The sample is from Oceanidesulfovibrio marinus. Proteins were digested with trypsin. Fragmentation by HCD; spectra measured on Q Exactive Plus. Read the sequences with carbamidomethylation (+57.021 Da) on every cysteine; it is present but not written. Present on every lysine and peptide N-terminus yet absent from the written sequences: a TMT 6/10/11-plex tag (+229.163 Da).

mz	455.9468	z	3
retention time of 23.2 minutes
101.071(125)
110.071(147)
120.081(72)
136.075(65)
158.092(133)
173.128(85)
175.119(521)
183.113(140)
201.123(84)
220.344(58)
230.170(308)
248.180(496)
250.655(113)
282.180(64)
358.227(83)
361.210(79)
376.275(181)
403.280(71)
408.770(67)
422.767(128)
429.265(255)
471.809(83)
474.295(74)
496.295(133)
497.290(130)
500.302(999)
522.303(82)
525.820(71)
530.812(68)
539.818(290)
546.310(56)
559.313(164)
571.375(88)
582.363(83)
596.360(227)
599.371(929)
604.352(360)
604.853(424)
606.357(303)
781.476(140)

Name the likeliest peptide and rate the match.
KQEFSLR (prob. 0.98)

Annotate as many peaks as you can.
175.119: y1
230.170: intact tag
539.818: b5^2+
596.360: b6^2+
158.092: y1-NH3
422.767: b3^2+
101.071: immonium Q
522.303: y4
120.081: immonium F
530.812: b5-H2O^2+